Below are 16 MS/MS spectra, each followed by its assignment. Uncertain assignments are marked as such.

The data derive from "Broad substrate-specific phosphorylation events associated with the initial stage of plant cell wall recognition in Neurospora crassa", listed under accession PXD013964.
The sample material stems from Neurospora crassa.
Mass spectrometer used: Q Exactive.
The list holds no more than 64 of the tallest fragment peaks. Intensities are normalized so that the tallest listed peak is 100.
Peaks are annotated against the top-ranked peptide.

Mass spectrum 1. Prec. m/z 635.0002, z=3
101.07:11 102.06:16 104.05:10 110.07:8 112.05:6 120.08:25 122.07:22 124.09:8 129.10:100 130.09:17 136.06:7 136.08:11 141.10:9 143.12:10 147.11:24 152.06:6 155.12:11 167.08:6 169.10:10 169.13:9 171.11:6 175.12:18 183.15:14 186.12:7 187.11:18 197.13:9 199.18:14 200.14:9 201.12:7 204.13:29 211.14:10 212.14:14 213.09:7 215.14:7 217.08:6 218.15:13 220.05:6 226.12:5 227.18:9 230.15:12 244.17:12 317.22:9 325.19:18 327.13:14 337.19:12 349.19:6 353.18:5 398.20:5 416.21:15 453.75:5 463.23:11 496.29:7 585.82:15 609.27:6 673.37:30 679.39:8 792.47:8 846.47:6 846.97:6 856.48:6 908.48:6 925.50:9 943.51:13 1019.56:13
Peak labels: y1 at 147.11; y2 at 218.15; y3 at 349.19; y4 at 463.23; y6 at 673.37; y6^2+ at 337.19; b2 at 211.14; b8 at 792.47; y1-H2O at 129.10; y1-NH3 at 130.09; y2-H2O at 200.14; y2-NH3 at 201.12; y17-H3PO4^2+ at 846.47; b11-H3PO4 at 1019.56; a2 at 183.15; int. PIN at 325.19; Imm-M at 104.05; y17-H3PO4^2+ isotope at 846.97
Candidate peptides:
1. IPVRPSAATGS(+79.97)LPINMAK | about even, 50%
2. IPVRPSAAT(+79.97)GSLPINMAK | about even, 45%
Precursor neutral mass: 1901.979 Da

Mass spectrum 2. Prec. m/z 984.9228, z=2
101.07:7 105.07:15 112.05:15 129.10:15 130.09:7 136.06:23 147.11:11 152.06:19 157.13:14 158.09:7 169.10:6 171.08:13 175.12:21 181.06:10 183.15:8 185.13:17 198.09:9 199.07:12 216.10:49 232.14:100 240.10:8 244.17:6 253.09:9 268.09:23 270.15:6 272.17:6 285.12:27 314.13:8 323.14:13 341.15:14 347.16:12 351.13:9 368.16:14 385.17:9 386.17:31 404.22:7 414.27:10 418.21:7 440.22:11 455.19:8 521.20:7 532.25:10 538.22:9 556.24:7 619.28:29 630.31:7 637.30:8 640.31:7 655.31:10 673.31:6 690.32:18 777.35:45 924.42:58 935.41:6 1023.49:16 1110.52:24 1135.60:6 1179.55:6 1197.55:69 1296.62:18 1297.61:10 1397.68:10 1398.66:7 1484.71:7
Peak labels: none made
Candidate peptides: no confident match
Precursor neutral mass: 1967.831 Da

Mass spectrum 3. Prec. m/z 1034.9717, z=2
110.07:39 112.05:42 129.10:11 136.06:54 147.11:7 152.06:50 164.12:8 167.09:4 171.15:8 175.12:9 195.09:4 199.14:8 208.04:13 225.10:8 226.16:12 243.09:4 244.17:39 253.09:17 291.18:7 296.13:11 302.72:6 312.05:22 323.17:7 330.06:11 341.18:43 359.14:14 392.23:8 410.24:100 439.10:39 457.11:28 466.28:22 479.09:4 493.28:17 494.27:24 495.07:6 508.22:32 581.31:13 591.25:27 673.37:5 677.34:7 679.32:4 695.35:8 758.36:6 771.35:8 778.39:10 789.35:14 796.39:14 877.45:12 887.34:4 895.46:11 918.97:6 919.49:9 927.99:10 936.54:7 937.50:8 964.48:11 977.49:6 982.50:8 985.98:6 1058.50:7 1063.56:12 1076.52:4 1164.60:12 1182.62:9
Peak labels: y1 at 147.11; y2 at 244.17; y4 at 508.22; y7 at 887.34; b2 at 199.14; b5 at 494.27; b6 at 581.31; b7 at 695.35; b8 at 796.39; b9 at 895.46; b10 at 982.50; b12 at 1182.62; y1-H2O at 129.10; y2-H2O at 226.16; y4-H3PO4 at 410.24; y5-H3PO4 at 591.25; y7-H3PO4 at 789.35; b7-H2O at 677.34; b8-H2O at 778.39; b9-H2O at 877.45; b10-H2O at 964.48; b11-H2O at 1063.56; b12-H2O at 1164.60; a2 at 171.15; a5 at 466.28; p-H3PO4^2+ at 985.98; int. GH-CO at 167.09; int. GH at 195.09; int. HS at 225.10; int. TGH at 296.13; Imm-H at 110.07
Candidate peptides:
1. VVTGHSNTVSVTPTT(+79.97)PS(+79.97)PK | highly likely, 95%
Modifications: phosphorylation on T15 and phosphorylation on S17
Bonds covered: 11 of 18
Precursor neutral mass: 2067.929 Da

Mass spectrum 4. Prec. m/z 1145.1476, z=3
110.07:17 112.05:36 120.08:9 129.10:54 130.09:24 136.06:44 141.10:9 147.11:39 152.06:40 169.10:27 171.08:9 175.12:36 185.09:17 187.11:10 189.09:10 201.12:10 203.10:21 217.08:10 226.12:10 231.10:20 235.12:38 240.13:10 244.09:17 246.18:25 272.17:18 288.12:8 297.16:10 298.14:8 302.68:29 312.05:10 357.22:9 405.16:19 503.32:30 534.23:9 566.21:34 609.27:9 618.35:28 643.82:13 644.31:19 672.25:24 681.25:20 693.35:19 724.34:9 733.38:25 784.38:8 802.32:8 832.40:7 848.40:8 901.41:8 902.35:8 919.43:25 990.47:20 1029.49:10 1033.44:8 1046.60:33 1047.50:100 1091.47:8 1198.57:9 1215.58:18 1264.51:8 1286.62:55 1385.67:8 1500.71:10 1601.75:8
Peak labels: none made
Candidate peptides: no reliable match
Precursor neutral mass: 3432.421 Da

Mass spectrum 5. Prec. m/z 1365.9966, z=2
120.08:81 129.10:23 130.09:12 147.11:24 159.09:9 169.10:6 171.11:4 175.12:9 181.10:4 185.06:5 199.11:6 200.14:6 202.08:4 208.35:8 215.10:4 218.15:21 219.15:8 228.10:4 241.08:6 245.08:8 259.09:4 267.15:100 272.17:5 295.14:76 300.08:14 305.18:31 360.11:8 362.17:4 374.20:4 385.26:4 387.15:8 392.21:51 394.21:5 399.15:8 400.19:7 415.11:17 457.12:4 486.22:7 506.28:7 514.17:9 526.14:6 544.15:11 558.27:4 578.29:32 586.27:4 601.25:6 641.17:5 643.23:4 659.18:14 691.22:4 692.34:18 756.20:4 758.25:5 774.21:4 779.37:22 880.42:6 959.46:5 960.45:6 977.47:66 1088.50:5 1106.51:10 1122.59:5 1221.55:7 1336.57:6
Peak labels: y1 at 147.11; y2 at 218.15; y3 at 305.18; y4 at 392.21; y5 at 578.29; y6 at 692.34; y7 at 779.37; y8 at 880.42; y9 at 977.47; y10 at 1106.51; y11 at 1221.55; y12 at 1336.57; b2 at 295.14; b3 at 394.21; y1-H2O at 129.10; y1-NH3 at 130.09; y2-H2O at 200.14; y4-H2O at 374.20; y9-H2O at 959.46; y9-NH3 at 960.45; y10-H2O at 1088.50; a2 at 267.15; int. PT-CO at 171.11; int. PT-H2O at 181.10; int. PT at 199.11; int. SN at 202.08; int. VD at 215.10; int. DE at 245.08; int. DDE at 360.11; int. FVD at 362.17; int. PTSN at 400.19; int. PTSNW at 586.27; Imm-F at 120.08; Imm-W at 159.09; y2 isotope at 219.15
Candidate peptides:
1. FFVDS(+79.97)DDEDDEDDEPTSNWSSAK via the M+1 peak | almost certain, 99%
Modifications: phosphorylation on S5
Bonds covered: 14 of 22
Precursor neutral mass: 2729.979 Da (M+1 peak)

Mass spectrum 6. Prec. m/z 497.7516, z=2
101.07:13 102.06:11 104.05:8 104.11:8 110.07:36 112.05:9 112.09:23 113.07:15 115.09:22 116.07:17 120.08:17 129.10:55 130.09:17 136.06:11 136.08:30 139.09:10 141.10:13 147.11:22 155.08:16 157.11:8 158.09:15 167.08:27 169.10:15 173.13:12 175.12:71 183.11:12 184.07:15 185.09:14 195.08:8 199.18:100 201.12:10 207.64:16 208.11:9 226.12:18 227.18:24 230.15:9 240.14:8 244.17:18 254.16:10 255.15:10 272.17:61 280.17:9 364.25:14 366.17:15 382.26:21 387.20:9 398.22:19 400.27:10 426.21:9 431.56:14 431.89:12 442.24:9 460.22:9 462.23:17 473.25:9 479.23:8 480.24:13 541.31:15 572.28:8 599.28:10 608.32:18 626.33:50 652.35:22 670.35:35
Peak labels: y1 at 175.12; y2 at 272.17; b2 at 227.18; y1-H2O at 157.11; y1-NH3 at 158.09; y2-H2O at 254.16; y2-NH3 at 255.15; y4-H3PO4 at 442.24; y5-H3PO4 at 541.31; y6-H3PO4 at 670.35; a2 at 199.18; Imm-E at 102.06; Imm-R-NH3 at 112.09
Candidate peptides:
1. LIEVTS(+79.97)PR | highly likely, 90%
2. LIEVT(+79.97)SPR | less likely, 10%
Modifications: phosphorylation on S6
Bonds covered: 3 of 7
Precursor neutral mass: 993.489 Da

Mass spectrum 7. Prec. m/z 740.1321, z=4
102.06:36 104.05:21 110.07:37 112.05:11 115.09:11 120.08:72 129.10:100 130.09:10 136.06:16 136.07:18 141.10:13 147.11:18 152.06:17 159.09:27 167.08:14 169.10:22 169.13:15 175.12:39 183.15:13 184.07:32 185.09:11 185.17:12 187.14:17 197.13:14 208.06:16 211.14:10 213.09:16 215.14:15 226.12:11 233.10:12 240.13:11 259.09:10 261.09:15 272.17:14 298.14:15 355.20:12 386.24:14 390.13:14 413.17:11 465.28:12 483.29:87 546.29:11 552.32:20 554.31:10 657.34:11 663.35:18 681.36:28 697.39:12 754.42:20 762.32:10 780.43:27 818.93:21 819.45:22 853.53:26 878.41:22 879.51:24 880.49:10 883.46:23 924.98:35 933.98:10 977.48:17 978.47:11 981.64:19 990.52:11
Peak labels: y1 at 147.11; y4 at 386.24; y5 at 483.29; y8 at 878.41; y9 at 977.48; b8 at 853.53; b9 at 981.64; b13^2+ at 697.39; b14^2+ at 754.42; b15^2+ at 818.93; b15^3+ at 546.29; b16^2+ at 883.46; b17^2+ at 933.98; b18^2+ at 990.52; y1-H2O at 129.10; y1-NH3 at 130.09; y6-H3PO4 at 552.32; y7-H3PO4 at 681.36; y7-NH3 at 762.32; y8-H3PO4 at 780.43; y9-H3PO4 at 879.51; b17-H2O^2+ at 924.98; int. PAA at 240.13; int. PAE at 298.14; int. PAED at 413.17; Imm-E at 102.06; b15^2+ isotope at 819.45; y9 isotope at 978.47
Candidate peptides:
1. RKAPTSVLKPAEDNEETLVVES(+79.97)PPAAK via the M+1 peak | almost certain, 99%
Modifications: phosphorylation on S22
Bonds covered: 12 of 26
Precursor neutral mass: 2956.499 Da (M+1 peak)

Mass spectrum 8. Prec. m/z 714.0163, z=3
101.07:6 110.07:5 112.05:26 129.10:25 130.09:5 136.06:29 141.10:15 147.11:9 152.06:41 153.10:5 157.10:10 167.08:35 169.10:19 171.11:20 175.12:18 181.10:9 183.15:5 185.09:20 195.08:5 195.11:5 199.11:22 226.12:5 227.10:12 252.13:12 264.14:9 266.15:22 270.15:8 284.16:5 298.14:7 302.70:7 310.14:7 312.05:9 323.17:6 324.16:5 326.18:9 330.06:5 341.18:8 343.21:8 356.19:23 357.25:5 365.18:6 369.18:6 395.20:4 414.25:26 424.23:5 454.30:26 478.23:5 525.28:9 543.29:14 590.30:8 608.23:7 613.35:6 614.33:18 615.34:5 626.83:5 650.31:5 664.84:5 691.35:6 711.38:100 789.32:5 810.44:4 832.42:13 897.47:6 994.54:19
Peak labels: y1 at 175.12; y3 at 343.21; y4 at 414.25; y5 at 543.29; y6 at 614.33; y7 at 711.38; y7^2+ at 356.19; y8 at 810.44; y9 at 897.47; y10 at 994.54; y5-H2O at 525.28; b3-H2O at 284.16; int. PAT-H2O at 252.13; int. PAT at 270.15; int. EPA at 298.14; int. PEP at 324.16; int. PATA at 341.18; int. PAEA at 369.18; int. PEPA at 395.20
Candidate peptides:
1. VTTPEPATAPT(+79.97)PSVPAEAPAR | about even, 40%
2. VTT(+79.97)PEPATAPTPSVPAEAPAR | less likely, 25%
3. VT(+79.97)TPEPATAPTPSVPAEAPAR | less likely, 10%
4. VTTPEPAT(+79.97)APTPSVPAEAPAR | less likely, 10%
Precursor neutral mass: 2139.027 Da

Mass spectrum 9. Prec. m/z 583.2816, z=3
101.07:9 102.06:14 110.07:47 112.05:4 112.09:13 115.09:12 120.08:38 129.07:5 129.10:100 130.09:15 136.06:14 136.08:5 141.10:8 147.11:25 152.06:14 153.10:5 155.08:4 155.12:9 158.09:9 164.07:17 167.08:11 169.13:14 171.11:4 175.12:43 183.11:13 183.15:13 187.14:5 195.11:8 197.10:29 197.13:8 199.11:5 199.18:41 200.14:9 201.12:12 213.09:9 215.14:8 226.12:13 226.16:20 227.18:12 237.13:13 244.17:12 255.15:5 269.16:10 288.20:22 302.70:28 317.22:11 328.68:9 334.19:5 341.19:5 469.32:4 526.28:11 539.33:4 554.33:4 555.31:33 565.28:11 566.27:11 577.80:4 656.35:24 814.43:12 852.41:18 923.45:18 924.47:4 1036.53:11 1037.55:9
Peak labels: none made
Candidate peptides: unidentified
Precursor neutral mass: 1746.823 Da

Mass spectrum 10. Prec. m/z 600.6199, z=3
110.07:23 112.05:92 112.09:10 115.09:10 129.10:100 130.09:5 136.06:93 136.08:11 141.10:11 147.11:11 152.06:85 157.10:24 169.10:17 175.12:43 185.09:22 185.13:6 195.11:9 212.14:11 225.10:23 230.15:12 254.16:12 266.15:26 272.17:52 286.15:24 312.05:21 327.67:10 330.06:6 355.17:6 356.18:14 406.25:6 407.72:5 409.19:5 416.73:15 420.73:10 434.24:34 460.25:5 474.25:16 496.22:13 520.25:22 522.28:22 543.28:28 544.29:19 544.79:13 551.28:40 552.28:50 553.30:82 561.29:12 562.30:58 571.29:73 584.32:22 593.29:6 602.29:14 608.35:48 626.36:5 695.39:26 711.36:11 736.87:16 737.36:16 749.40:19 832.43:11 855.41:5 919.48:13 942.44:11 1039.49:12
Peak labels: y1 at 175.12; y4 at 474.25; y5 at 571.29; y5^2+ at 286.15; b2 at 230.15; y6-H3PO4^2+ at 327.67; y7-H3PO4 at 711.36; y7-H3PO4^2+ at 356.18; y9-H3PO4 at 855.41; y10-H3PO4 at 942.44; y11-H3PO4 at 1039.49; y11-H3PO4^2+ at 520.25; y16-H3PO4^2+ at 736.87; b2-H2O at 212.14; b4-H2O at 406.25; Imm-R-NH3 at 112.09; y16-H3PO4^2+ isotope at 737.36
Candidate peptides:
1. TKPPAPAPSGSGT(+79.97)PGNQR | highly likely, 90%
Modifications: phosphorylation on T13
Bonds covered: 4 of 17
Precursor neutral mass: 1798.838 Da

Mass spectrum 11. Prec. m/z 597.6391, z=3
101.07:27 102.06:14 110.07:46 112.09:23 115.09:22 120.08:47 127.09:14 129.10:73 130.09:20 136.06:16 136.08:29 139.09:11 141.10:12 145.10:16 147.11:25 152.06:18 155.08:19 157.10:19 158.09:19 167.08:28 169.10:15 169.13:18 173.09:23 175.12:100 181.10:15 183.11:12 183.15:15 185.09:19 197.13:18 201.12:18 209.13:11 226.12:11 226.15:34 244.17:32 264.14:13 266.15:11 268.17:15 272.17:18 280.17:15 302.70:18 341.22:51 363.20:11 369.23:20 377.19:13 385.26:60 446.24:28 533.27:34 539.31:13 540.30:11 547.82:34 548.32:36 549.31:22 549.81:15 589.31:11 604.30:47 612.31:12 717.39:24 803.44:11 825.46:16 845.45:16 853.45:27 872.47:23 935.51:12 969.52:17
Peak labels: y1 at 175.12; y4 at 446.24; y5 at 533.27; y6 at 604.30; y7 at 717.39; y8 at 845.45; b2 at 173.09; y1-NH3 at 158.09; b2-H2O at 155.08; b3-H2O at 268.17; a2 at 145.10; Imm-Q at 101.07; Imm-R-NH3 at 112.09
Candidate peptides:
1. ATLSPVS(+79.97)PIQIASPSSR | more likely than not, 65%
2. ATLS(+79.97)PVSPIQIASPSSR | less likely, 20%
Precursor neutral mass: 1789.895 Da

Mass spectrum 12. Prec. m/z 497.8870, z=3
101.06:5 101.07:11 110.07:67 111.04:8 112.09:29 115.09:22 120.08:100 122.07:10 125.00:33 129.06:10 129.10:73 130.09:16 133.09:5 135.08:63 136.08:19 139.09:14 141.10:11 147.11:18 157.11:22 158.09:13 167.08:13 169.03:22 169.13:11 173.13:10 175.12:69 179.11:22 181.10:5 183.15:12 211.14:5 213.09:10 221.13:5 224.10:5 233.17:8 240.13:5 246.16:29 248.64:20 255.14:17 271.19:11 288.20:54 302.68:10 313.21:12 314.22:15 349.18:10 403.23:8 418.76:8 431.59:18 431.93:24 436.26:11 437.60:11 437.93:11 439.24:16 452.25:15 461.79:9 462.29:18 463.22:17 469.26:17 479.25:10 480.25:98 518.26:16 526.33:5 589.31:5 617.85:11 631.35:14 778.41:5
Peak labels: y1 at 175.12; y2 at 288.20; y3 at 403.23; y4 at 518.26; y5 at 631.35; y6 at 778.41; y1-H2O at 157.11; y1-NH3 at 158.09; Imm-R-NH3 at 112.09; Imm-F at 120.08
Candidate peptides:
1. RSDSTS(+79.97)FLDDLR | about even, 45%
2. RSDS(+79.97)TSFLDDLR | less likely, 25%
3. RSDST(+79.97)SFLDDLR | less likely, 20%
4. RS(+79.97)DSTSFLDDLR | less likely, 10%
Precursor neutral mass: 1490.639 Da

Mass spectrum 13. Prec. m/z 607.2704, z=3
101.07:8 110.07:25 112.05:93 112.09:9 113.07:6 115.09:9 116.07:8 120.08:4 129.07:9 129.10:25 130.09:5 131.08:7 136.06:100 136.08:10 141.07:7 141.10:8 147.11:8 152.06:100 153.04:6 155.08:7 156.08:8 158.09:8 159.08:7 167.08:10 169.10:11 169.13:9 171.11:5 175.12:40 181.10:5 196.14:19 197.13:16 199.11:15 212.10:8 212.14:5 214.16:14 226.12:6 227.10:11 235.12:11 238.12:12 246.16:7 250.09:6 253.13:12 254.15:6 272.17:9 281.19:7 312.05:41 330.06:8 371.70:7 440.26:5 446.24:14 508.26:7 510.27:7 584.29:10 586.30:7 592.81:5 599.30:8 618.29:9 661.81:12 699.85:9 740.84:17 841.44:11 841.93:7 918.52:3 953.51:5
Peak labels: y1 at 175.12; y4 at 446.24; y1-NH3 at 158.09; y6-H3PO4 at 586.30; y7-H3PO4^2+ at 371.70; y10-H3PO4^2+ at 508.26; y12-H3PO4^2+ at 618.29; y13-H3PO4^2+ at 661.81; y15-H3PO4^2+ at 740.84; a1 at 101.07; a2 at 214.16; Imm-R-NH3 at 112.09; Imm-Y at 136.08
Candidate peptides:
1. QIGTSGYASDRAS(+79.97)PSSR | highly likely, 95%
Modifications: phosphorylation on S13
Bonds covered: 2 of 16
Precursor neutral mass: 1818.789 Da

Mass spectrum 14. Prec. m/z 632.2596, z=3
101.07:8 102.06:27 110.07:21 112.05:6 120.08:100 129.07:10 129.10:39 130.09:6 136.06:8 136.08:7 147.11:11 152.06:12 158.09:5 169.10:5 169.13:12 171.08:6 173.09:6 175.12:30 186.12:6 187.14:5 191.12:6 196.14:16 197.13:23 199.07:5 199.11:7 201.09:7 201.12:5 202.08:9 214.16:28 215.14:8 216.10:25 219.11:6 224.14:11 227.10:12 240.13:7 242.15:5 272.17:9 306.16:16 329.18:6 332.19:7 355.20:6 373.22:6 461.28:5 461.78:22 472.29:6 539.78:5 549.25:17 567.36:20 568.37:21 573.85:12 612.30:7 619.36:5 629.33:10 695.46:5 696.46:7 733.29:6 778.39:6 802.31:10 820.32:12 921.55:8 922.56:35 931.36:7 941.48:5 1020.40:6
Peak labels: none made
Candidate peptides: unidentified
Precursor neutral mass: 1893.757 Da

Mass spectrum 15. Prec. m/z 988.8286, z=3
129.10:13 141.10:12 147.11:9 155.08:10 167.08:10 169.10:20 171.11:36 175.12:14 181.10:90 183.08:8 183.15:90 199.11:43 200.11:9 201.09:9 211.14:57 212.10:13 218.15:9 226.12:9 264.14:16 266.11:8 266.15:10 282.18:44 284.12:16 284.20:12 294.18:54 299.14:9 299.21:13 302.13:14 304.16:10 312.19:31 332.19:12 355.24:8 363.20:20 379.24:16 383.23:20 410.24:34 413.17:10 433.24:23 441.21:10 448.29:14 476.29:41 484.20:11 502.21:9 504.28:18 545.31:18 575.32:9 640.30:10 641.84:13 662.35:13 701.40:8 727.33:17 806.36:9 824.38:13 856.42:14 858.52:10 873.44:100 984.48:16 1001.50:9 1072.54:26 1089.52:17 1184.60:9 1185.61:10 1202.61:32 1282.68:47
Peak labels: y1 at 147.11; y2 at 218.15; y3 at 332.19; y4 at 433.24; y5 at 504.28; y6 at 575.32; y7 at 662.35; y9 at 873.44; y10 at 1001.50; y11 at 1072.54; y13 at 1282.68; y13^2+ at 641.84; b2 at 201.09; b3 at 302.13; b5 at 502.21; y1-H2O at 129.10; y9-NH3 at 856.42; y10-NH3 at 984.48; b2-H2O at 183.08; b3-H2O at 284.12; b4-H2O at 413.17; b5-H2O at 484.20; b7-H2O at 640.30; b8-H3PO4 at 727.33; b9-H3PO4 at 824.38; b12-H3PO4 at 1089.52; b13-H3PO4 at 1202.61; int. PPA at 266.15; int. PAL at 282.18; int. LPT-H2O at 294.18; int. PNS at 299.14; int. LPT at 312.19; int. PPPA at 363.20; int. PPAL at 379.24; int. ALPT at 383.23; int. PIAQ at 410.24; int. PNSAA at 441.21; int. PPPAL at 476.29
Candidate peptides:
1. EATEAGVS(+79.97)PPPALPTLAPIAQPNSAATNAK | highly likely, 90%
2. EATEAGVSPPPALPT(+79.97)LAPIAQPNSAATNAK | less likely, 10%
Modifications: phosphorylation on S8
Bonds covered: 14 of 29
Precursor neutral mass: 2963.464 Da

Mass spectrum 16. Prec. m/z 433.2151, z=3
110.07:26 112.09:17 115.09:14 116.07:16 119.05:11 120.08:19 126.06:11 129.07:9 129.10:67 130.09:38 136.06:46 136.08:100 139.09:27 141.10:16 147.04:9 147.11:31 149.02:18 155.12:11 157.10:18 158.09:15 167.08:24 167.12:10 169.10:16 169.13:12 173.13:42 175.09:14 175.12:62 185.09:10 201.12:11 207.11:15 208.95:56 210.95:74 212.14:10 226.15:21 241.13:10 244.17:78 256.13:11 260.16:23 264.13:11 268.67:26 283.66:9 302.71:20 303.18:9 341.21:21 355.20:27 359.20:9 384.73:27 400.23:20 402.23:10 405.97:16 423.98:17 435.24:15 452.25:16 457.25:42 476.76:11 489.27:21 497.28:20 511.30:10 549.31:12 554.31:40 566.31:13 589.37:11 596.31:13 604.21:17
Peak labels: y1 at 175.12; y2 at 303.18; y4 at 457.25; y5 at 554.31; y1-NH3 at 158.09; b2-H3PO4 at 169.10; b3-H3PO4 at 256.13; b4-H3PO4 at 355.20; b5-H3PO4 at 452.25; b6-H3PO4 at 549.31; Imm-R-NH3 at 112.09
Candidate peptides:
1. VS(+79.97)SVPPPPPGQR | more likely than not, 65%
2. VSS(+79.97)VPPPPPGQR | less likely, 30%
Precursor neutral mass: 1296.623 Da